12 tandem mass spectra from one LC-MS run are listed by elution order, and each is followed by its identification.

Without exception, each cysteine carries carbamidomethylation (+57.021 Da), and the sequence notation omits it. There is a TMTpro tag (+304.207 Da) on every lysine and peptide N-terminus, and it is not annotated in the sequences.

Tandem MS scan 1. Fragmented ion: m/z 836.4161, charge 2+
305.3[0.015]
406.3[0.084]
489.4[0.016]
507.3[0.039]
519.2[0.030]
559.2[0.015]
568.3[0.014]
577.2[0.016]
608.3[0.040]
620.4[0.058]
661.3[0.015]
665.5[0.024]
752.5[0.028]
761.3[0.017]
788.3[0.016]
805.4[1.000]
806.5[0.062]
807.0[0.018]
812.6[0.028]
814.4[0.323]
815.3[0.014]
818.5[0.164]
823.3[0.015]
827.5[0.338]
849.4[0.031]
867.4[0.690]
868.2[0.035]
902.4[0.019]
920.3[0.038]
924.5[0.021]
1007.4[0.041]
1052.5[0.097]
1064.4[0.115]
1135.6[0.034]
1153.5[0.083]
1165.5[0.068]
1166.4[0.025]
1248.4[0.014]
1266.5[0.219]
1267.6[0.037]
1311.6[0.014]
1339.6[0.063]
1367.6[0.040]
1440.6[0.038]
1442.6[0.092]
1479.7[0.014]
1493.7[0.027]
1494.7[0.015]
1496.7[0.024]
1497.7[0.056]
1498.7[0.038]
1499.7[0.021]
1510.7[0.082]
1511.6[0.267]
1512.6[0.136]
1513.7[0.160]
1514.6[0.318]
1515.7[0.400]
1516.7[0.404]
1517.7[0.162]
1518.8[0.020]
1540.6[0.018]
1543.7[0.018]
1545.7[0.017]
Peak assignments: b1 (406.3), b2 (507.3), y4 (519.2), b3 (608.3), y5 (620.4), b4 (665.5), b5 (752.5), y7 (805.4), y7 M+1 (806.5), prec-18^2 (827.5), b6-18 (849.4), b6 (867.4), y8-18 (902.4), y8 (920.3), b7 (924.5), y9 (1007.4), b8 (1052.5), y10 (1064.4), b9-18 (1135.6), b9 (1153.5), y11 (1165.5), y11 M+1 (1166.4), y12 (1266.5), y12 M+1 (1267.6), b10 (1339.6), b11 (1440.6), b12 (1497.7), b12 M+1 (1498.7)
Peptide: TTTGSDGQTWTGR, 0.99
Modified residues: only the fixed ones; Theoretical neutral mass: 1670.8185 Da; Mass error: -0.5 ppm; Precursor neutral mass: 1670.818 Da

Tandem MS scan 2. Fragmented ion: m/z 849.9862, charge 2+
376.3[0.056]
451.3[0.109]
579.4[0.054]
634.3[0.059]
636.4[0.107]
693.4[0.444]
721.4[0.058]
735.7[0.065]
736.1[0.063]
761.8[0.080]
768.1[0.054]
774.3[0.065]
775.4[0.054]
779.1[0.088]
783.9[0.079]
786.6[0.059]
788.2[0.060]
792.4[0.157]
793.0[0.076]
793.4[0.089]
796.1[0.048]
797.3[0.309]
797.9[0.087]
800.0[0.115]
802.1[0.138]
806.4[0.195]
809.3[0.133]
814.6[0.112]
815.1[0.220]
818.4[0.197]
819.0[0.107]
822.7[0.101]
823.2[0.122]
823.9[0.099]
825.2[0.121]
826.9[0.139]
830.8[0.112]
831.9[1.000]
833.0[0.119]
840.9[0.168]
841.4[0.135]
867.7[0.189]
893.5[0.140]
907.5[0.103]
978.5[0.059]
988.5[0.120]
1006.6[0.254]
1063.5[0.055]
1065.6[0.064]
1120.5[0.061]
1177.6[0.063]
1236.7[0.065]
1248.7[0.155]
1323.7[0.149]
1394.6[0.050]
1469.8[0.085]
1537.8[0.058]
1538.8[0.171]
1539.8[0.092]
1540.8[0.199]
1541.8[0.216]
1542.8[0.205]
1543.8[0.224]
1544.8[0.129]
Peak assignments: b1 (376.3), y1 (451.3), y3 (579.4), b4 (634.3), y4 (636.4), y5 (693.4), b5 (721.4), b6-18 (774.3), b6 (792.4), y6 (806.4), prec-18^2 (840.9), b7 (893.5), y7 (907.5), b8-18 (988.5), b8 (1006.6), b9 (1063.5), y9 (1065.6), b10 (1120.5), b11 (1177.6), y11 (1236.7), b12 (1248.7), y12 (1323.7)
Peptide: ASGNSATIGGGAK, 0.99
Modified residues: only the fixed ones; Theoretical neutral mass: 1697.9557 Da; Mass error: +1.2 ppm; Precursor neutral mass: 1697.958 Da

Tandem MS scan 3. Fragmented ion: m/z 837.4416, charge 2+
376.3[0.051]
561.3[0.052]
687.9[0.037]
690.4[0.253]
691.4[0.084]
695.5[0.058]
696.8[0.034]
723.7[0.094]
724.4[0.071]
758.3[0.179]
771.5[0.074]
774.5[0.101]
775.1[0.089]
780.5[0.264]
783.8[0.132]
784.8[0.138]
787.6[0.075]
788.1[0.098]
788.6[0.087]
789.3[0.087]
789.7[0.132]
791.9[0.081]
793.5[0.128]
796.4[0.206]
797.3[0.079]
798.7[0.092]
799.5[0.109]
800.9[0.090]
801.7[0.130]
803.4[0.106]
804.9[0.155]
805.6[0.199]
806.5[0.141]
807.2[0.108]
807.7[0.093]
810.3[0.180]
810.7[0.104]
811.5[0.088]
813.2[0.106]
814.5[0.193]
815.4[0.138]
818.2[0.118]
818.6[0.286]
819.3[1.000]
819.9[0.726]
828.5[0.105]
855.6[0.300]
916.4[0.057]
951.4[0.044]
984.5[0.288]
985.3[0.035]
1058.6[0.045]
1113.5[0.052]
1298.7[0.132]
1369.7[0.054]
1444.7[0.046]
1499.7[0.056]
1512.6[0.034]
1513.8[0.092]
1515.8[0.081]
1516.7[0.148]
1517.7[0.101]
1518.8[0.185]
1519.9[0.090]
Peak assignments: b1 (376.3), b3 (561.3), b4 (690.4), b4 M+1 (691.4), y7 (758.3), b5 (787.6), prec-18^2 (828.5), b6 (916.4), y9 (984.5), b8 (1058.6), y10 (1113.5), y12 (1298.7), b12 (1499.7)
Peptide: AGQEPEAAQELAR, 0.90
Modified residues: only the fixed ones; Theoretical neutral mass: 1672.8705 Da; Mass error: -1.1 ppm; Precursor neutral mass: 1672.869 Da

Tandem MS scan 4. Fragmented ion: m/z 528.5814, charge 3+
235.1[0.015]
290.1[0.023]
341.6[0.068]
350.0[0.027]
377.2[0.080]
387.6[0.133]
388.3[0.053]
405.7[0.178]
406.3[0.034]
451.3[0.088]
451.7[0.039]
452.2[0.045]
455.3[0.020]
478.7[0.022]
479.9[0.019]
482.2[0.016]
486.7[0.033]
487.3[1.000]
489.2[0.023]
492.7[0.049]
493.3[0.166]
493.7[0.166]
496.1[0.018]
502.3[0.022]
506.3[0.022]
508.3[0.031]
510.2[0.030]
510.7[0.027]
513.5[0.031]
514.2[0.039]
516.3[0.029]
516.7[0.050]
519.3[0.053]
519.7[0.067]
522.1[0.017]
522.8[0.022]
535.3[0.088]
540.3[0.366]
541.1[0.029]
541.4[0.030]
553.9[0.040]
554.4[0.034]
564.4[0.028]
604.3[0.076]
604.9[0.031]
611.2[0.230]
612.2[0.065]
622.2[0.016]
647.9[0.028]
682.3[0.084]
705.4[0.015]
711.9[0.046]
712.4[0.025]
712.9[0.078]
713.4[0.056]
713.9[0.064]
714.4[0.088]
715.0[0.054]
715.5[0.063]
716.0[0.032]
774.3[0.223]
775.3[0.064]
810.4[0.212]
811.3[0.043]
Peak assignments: y2 (290.1), y3 (377.2), y6^2 (387.6), b4^2 (405.7), y7^2 (451.7), b5^2 (487.3), b2 (535.3), y4 (540.3), y4 M+1 (541.1), y5 (611.2), y5 M+1 (612.2), b3 (682.3), y6 (774.3), y6 M+1 (775.3), b4 (810.4), b4 M+1 (811.3)
Peptide: DDFQYAYSDR, 0.99
Modified residues: only the fixed ones; Theoretical neutral mass: 1582.7224 Da; Mass error: -0.0 ppm; Precursor neutral mass: 1582.722 Da

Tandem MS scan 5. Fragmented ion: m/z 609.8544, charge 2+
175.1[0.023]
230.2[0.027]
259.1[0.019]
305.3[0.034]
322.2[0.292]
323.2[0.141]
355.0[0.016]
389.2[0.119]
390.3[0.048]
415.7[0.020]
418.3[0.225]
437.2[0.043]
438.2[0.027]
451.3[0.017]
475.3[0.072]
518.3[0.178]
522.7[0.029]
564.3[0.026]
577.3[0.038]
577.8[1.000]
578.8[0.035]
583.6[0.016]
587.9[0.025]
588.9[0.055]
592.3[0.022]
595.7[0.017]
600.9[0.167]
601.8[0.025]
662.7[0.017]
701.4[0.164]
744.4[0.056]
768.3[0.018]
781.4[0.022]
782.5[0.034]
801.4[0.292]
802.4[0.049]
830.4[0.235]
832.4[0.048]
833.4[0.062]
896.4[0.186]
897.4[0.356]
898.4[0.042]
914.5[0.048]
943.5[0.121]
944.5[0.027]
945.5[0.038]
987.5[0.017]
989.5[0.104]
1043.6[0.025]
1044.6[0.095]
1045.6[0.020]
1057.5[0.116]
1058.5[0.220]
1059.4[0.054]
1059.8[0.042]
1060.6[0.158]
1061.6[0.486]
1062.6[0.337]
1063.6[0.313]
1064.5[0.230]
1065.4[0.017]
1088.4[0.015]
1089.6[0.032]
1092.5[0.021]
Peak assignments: y1 (175.1), y2-17 (259.1), y3 (389.2), b1 (418.3), b2 (475.3), y4 (518.3), prec-18^2 (600.9), b4 (701.4), y6 (744.4), y7 (801.4), b5 (830.4), b6 (943.5), b6 M+1 (944.5), b7 (1044.6), b7 M+1 (1045.6)
Peptide: LGPEEITR, 0.99
Modified residues: only the fixed ones; Theoretical neutral mass: 1217.6940 Da; Mass error: +0.2 ppm; Precursor neutral mass: 1217.694 Da

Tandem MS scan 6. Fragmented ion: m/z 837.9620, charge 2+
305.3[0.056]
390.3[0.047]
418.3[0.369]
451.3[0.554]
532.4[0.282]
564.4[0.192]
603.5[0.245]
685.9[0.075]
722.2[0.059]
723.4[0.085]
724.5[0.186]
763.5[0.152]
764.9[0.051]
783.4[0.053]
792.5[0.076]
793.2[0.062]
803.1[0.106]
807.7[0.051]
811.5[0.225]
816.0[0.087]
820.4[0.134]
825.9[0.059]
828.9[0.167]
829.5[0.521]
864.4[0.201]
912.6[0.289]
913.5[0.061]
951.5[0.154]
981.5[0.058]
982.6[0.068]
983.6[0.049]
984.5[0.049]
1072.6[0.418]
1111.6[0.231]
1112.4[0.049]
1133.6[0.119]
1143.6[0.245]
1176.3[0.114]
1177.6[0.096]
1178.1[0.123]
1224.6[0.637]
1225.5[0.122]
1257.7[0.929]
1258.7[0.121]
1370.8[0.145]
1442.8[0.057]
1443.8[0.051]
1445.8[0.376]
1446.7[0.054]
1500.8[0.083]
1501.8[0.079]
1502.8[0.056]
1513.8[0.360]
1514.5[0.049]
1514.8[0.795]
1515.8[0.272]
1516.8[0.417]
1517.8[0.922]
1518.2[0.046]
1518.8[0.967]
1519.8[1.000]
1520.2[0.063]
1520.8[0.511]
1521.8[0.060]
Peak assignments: a1 (390.3), b1 (418.3), y1 (451.3), b2 (532.4), y2 (564.4), b3 (603.5), y3 (724.5), b4 (763.5), y4 (811.5), prec-18^2 (829.5), b5 (864.4), y5 (912.6), y5 M+1 (913.5), b6 (951.5), y6 (1072.6), b7 (1111.6), b7 M+1 (1112.4), y7 (1143.6), b8 (1224.6), b8 M+1 (1225.5), y8 (1257.7), y8 M+1 (1258.7)
Peptide: LNACTSCIK, 0.99
Modified residues: only the fixed ones; Theoretical neutral mass: 1673.9090 Da; Mass error: +0.3 ppm; Precursor neutral mass: 1673.909 Da

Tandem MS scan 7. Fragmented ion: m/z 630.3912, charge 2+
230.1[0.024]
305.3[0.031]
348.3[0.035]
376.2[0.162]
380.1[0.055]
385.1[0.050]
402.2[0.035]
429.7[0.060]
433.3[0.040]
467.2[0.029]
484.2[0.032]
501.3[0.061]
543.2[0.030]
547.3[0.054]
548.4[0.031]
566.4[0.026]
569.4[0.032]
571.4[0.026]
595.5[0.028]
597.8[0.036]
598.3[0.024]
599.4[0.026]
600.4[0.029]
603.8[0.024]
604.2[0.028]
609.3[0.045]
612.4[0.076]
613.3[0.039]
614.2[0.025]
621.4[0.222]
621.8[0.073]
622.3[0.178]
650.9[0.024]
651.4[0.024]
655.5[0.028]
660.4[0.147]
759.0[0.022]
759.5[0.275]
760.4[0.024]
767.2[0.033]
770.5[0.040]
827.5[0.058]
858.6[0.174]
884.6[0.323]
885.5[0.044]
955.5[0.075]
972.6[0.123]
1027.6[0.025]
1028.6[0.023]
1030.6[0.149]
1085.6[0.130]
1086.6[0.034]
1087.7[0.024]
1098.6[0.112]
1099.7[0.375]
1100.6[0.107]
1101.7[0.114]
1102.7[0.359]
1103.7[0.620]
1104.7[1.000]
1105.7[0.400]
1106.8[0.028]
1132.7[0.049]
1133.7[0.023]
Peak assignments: a1 (348.3), b1 (376.2), y3 (402.2), b2 (433.3), y4-17 (484.2), y4 (501.3), b4 (547.3), y5 (600.4), prec-18^2 (621.4), b5 (660.4), b6 (759.5), b6 M+1 (760.4), y7 (770.5), y8 (827.5), b7 (858.6), y9 (884.6), y9 M+1 (885.5), b8-17 (955.5), b8 (972.6), b9 (1085.6), b9 M+1 (1086.6)
Peptide: AGGGLVVNLR, 0.99
Modified residues: only the fixed ones; Theoretical neutral mass: 1258.7682 Da; Mass error: -0.3 ppm; Precursor neutral mass: 1258.768 Da

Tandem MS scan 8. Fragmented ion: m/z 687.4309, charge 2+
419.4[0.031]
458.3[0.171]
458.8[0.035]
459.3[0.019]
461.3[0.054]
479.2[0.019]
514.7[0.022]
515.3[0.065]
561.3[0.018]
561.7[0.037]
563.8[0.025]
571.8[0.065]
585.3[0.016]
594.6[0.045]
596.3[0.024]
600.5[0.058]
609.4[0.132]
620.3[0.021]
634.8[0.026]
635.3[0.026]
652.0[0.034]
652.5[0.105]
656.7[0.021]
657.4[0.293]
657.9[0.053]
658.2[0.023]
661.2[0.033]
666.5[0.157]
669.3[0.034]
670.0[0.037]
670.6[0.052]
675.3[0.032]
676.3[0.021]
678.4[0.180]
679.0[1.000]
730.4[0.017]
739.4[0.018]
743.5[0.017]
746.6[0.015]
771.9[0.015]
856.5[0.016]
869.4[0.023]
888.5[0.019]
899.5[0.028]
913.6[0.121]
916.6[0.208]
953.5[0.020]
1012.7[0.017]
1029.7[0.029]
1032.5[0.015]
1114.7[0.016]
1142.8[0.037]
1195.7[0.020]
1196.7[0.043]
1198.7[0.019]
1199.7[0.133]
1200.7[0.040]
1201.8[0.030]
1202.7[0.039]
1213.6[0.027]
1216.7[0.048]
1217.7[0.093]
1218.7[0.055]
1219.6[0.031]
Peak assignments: y4 (458.3), b1 (461.3), prec-18^2 (678.4), b6-17 (899.5), y9 (913.6), b6 (916.6), b7 (1029.7), b8 (1142.8), b9 (1199.7), b9 M+1 (1200.7)
Peptide: RGLVGEIIGR, 0.99
Modified residues: only the fixed ones; Theoretical neutral mass: 1372.8475 Da; Mass error: -0.2 ppm; Precursor neutral mass: 1372.847 Da

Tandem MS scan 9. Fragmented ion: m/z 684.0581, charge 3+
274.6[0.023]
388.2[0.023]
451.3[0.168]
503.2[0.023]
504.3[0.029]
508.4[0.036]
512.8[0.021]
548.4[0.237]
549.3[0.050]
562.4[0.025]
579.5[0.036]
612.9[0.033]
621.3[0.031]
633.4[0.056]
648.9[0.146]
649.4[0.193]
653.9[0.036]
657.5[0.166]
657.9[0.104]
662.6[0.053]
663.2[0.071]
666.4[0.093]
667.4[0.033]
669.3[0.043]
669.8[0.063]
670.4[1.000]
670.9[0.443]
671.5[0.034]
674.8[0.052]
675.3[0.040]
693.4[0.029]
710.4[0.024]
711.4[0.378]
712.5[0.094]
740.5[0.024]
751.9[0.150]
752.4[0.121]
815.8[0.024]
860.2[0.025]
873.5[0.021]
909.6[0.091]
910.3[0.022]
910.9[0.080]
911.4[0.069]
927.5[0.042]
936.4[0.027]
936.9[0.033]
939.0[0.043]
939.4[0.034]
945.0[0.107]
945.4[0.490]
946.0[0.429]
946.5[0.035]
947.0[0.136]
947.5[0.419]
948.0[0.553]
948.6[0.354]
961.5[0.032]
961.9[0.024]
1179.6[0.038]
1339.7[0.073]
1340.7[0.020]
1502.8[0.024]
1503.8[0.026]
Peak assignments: y1 (451.3), b6^2 (512.8), y2 (548.4), y2 M+1 (549.3), b7^2 (562.4), b8^2 (612.9), b3 (633.4), b9^2 (670.4), y3-18 (693.4), y3 (711.4), b10^2 (751.9), y5-18 (909.6), y5 (927.5), b9 (1339.7), b9 M+1 (1340.7), b10 (1502.8), b10 M+1 (1503.8)
Peptide: ATRPFFVTDYPK, 0.99
Modified residues: only the fixed ones; Theoretical neutral mass: 2049.1544 Da; Mass error: -1.0 ppm; Precursor neutral mass: 2049.152 Da

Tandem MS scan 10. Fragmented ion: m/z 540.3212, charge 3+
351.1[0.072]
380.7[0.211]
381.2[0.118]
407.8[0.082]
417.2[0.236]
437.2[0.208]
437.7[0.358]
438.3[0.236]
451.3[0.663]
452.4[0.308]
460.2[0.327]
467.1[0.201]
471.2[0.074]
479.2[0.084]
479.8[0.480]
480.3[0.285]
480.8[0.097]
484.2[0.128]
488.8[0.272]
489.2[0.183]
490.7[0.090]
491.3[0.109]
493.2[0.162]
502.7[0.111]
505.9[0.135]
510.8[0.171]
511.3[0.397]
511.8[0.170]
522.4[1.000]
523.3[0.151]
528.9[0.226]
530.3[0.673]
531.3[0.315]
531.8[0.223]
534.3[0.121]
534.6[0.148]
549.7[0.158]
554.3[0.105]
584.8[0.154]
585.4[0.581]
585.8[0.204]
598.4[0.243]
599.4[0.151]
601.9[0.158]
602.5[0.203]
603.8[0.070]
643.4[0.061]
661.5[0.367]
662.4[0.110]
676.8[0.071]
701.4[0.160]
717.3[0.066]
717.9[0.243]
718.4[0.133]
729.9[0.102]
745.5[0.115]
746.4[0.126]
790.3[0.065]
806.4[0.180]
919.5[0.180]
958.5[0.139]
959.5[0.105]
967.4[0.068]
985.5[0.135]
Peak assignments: y3 (417.2), b6^2 (438.3), y8^2 (479.8), b7^2 (488.8), y4 (530.3), y4 M+1 (531.3), prec-18^3 (534.6), b9^2 (601.9), b4 (661.5), b4 M+1 (662.4), y8 (958.5), y8 M+1 (959.5)
Peptide: TALAVDTIINQR, 0.90
Modified residues: only the fixed ones; Theoretical neutral mass: 1617.9375 Da; Mass error: +2.7 ppm; Precursor neutral mass: 1617.942 Da

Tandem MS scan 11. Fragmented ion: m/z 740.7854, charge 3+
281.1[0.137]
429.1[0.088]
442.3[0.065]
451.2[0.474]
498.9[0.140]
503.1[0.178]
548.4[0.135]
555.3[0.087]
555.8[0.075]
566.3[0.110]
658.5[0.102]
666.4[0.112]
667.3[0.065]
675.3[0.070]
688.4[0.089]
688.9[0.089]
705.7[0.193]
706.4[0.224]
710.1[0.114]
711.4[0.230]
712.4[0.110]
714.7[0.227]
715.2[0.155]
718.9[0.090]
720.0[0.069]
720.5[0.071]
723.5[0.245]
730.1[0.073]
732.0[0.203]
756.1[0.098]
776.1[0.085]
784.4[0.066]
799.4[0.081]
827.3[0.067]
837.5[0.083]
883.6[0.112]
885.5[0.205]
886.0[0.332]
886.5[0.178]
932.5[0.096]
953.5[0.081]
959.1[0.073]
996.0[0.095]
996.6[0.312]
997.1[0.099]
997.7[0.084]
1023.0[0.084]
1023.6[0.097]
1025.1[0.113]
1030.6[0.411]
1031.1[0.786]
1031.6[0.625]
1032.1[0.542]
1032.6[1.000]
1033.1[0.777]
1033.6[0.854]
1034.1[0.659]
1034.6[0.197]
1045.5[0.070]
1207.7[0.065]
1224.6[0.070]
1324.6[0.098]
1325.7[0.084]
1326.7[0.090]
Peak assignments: y2^2 (442.3), y1 (451.2), y3^2 (498.9), y4^2 (555.3), b3 (711.4), b3 M+1 (712.4), y2 (883.6), b10^2 (886.0), b5 (953.5), y3 (996.6), b8 (1224.6)
Peptide: NYELESALLKK, 0.90
Modified residues: only the fixed ones; Theoretical neutral mass: 2219.3347 Da; Mass error: -0.2 ppm; Precursor neutral mass: 2219.334 Da

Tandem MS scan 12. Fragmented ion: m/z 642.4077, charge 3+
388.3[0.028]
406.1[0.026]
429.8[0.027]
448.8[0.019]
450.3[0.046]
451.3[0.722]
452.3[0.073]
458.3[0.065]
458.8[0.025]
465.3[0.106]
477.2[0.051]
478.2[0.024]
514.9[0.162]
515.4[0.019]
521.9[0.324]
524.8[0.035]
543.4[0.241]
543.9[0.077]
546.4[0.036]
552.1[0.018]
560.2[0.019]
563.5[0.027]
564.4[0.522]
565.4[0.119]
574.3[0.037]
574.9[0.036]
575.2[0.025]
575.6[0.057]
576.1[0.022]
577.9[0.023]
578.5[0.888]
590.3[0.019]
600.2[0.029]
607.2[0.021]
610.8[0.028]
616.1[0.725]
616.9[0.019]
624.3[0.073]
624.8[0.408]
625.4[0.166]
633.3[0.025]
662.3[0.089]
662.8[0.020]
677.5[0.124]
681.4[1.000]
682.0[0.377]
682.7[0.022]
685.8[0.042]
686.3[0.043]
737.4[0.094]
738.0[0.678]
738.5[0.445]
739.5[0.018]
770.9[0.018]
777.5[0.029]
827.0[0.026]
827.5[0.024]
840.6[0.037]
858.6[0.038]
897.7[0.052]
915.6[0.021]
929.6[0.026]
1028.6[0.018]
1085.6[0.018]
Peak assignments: b7^2 (429.8), y1 (451.3), y1 M+1 (452.3), b8^2 (458.3), b9^2 (514.9), b10^2 (543.4), y2 (564.4), y2 M+1 (565.4), b11-18^2 (616.1), b11^2 (624.8), y3 (677.5), b12^2 (681.4), b13^2 (738.0), b7 (858.6), b8 (915.6), b9 (1028.6), b10 (1085.6)
Peptide: LAAGGLAGLGYLLK, 0.90
Modified residues: only the fixed ones; Theoretical neutral mass: 1924.2007 Da; Mass error: +0.3 ppm; Precursor neutral mass: 1924.201 Da

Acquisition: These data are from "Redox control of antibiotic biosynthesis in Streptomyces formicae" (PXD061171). Species sampled: Streptomyces formicae. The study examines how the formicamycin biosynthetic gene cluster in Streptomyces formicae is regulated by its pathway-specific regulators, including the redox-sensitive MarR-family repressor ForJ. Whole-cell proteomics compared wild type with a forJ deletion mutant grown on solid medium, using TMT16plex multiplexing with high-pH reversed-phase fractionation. The sample: material: whole-cell biomass; medium: SFM agar; time: 5 days growth. Digest: trypsin. Peptides were fragmented with CID and the spectra were recorded on Orbitrap Eclipse. Fragment m/z values are accurate only to about 0.5.